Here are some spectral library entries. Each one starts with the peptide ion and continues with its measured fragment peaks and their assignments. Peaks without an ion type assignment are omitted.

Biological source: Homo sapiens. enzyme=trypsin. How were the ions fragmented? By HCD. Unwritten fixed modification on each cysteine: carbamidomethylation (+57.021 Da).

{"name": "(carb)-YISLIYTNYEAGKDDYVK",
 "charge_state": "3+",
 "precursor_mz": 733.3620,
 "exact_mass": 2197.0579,
 "mz_values": [102.055,129.102,130.086,136.076,147.113,173.129,179.082,186.124,199.180,201.123,207.076,216.098,227.175,237.124,246.181,249.160,250.119,265.118,277.155,278.114,292.165,296.197,314.207,320.161,361.150,378.204,379.161,389.182,407.195,409.245,477.272,502.266,520.279,524.272,542.224,594.280,633.365,639.296,651.304,692.822,693.318,701.828,767.401,774.352,774.850,783.360,824.414,830.897,831.396,839.902,895.453,931.454,939.960,940.461,996.504,997.004,1006.486,1024.495,1026.484,1187.557,1284.578,1301.602,1402.653,1548.695,1565.711],
 "intensity_values": [0.03,0.22,0.14,0.96,0.27,0.20,0.92,0.02,0.07,0.26,1.00,0.06,0.05,0.06,0.10,0.38,0.05,0.06,0.17,0.03,0.05,0.11,0.18,0.32,0.04,0.02,0.09,0.70,0.13,0.10,0.03,0.26,0.05,0.09,0.03,0.04,0.02,0.09,0.12,0.03,0.03,0.27,0.03,0.06,0.07,0.41,0.19,0.05,0.06,0.30,0.25,0.05,0.21,0.27,0.04,0.06,0.05,0.19,0.03,0.14,0.03,0.12,0.15,0.02,0.10],
 "ion": ["E immonium","y1-18","y1-17","Y immonium","y1","int IS-28","a1","int GK","int LI-28","int IS","b1","int TN","int LI","int YT-28","y2","int IY-28","int NY-28","int YT","int IY","int NY","a2","int ISL-18","int ISL","b2","int YTN-18","int IYT","int YTN","b3-18","b3","y3","int SLIY","b4-18","b4","y4","int YTNY","y10^2","b5","y5","y11^2","y12-18^2","y12-17^2","y12^2","y6","y13-18^2","y13-17^2","y13^2","y7","y14-18^2","y14-17^2","y14^2","y8","y16-17^2","y16^2","y16^2 isotope","y17^2","y17^2 isotope","y9-18","y9","b17^2","y10","y11-17","y11","y12","y13-17","y13"]}
Confidence in the match: 99%

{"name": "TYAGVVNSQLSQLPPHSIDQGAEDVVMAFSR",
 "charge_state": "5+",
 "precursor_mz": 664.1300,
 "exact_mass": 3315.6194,
 "mz_values": [120.081,129.066,136.076,175.119,187.108,198.088,201.087,203.122,214.119,214.155,215.104,216.098,227.067,228.135,231.117,237.124,242.151,245.077,245.126,262.152,265.119,311.174,316.116,327.203,329.183,330.142,336.155,373.136,375.167,393.176,409.220,429.212,443.224,463.239,464.250,474.235,480.258,492.247,532.291,573.304,591.315,611.299,647.317,687.344,688.340,705.361,710.368,775.375,792.398,809.430,902.443,903.433,920.452,924.466,978.465,1053.511,1230.614,1248.620,1343.687,1344.700,1361.709],
 "intensity_values": [0.03,0.03,0.05,0.06,0.05,0.03,0.01,0.06,0.02,0.02,0.02,0.12,0.07,0.01,0.04,0.47,0.01,0.07,0.03,0.12,0.22,0.03,0.01,0.03,0.08,0.03,0.06,0.03,0.03,0.02,0.45,0.03,0.03,0.01,0.05,0.14,0.73,0.15,0.03,0.06,0.08,1.00,0.07,0.01,0.03,0.04,0.64,0.06,0.01,0.08,0.02,0.10,0.07,0.09,0.03,0.04,0.01,0.03,0.02,0.03,0.04],
 "ion": ["F immonium","int AG","Y immonium","y1","int DV-28","int SQ-18","int AE","int VM-28","int VN","int QL-28","int DV","int SQ","int ED-18","int AGV","int VM","a2","int QL","int ED","y2-17","y2","b2","int SQL-18","int AED","int AGVV","int SQL","int NSQ","b3","int GAED","b4-18","b4","y3","int VNSQ","int NSQL","y4-17","a5","b5-18","y4","b5","int PPHSI","b6-18","b6","y5","int PPHSID","b7-18","b7-17","b7","y6","b8-17","b8","y7","b9-18","b9-17","b9","y8","y18^2","y9","b12-18","b12","b13-18","b13-17","b13"]}
Confidence in the match: 99%

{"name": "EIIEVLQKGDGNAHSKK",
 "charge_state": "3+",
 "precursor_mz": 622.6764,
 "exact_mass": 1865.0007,
 "mz_values": [101.071,102.055,110.072,129.102,130.086,147.113,201.124,215.139,225.123,229.119,242.148,243.134,275.207,338.207,341.218,342.201,356.217,362.240,371.203,467.249,485.260,499.294,521.274,541.966,542.299,566.314,576.295,576.791,585.304,616.670,617.004,632.841,633.337,641.846,682.375,682.866,691.380,741.401,746.895,747.398,755.901,756.404,803.438,803.936,812.444,856.429,913.447,1041.543,1152.566,1169.596],
 "intensity_values": [0.06,0.07,0.33,0.23,0.07,0.17,0.05,1.00,0.10,0.08,0.08,0.62,0.05,0.17,0.05,0.11,0.06,0.12,0.04,0.14,0.04,0.04,0.11,0.09,0.14,0.04,0.06,0.11,0.09,0.13,0.18,0.04,0.05,0.37,0.06,0.12,0.47,0.13,0.16,0.22,0.51,0.53,0.07,0.08,0.58,0.06,0.23,0.15,0.04,0.04],
 "ion": ["Q immonium","a1","H immonium","y1-18","y1-17","y1","int EV-28","a2","b2-18","int EV","int LQ","b2","y2","b3-18","int VLQ","int IEV","b3","y3","y7^2","b4-18","b4","y4","y10^2","y15^3","y15^3 isotope","b5-18","y11-18^2","y11-17^2","y11^2","parent-18^3","parent-17^3","y12-18^2","y12-17^2","y12^2","y13-18^2","y13-17^2","y13^2","y7","y14-18^2","y14-18^2 isotope","y14^2","y14^2 isotope","y15-18^2","y15-17^2","y15^2","y8","y9","y10","y11-17","y11"]}
Confidence in the match: 99%

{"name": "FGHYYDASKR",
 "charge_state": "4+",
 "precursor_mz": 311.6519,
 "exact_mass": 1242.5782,
 "mz_values": [110.072,120.081,136.076,159.077,167.093,175.119,195.088,195.627,231.145,279.096,286.188,288.659,299.139,301.130,303.214,327.135,342.157,347.170,358.151,366.177,370.190,372.236,390.246,442.162,451.722,461.283,521.216,576.310,739.373],
 "intensity_values": [0.18,1.00,0.64,0.02,0.12,0.13,0.25,0.04,0.17,0.02,0.02,0.02,0.12,0.02,0.08,0.02,0.03,0.08,0.10,0.15,0.04,0.02,0.17,0.02,0.07,0.11,0.03,0.15,0.07],
 "ion": ["H immonium","F immonium","Y immonium","int AS","int GH-28","y1","int GH","y3^2","y4^2","int YD","y2-17","y5^2","int YY-28","int HY","y2","int YY","b3","y8^3","int GHY","y9^3","y6^2","y3-18","y3","int YYD","y7^2","y4","int GHYY","y5","y6"]}
Confidence in the match: 99%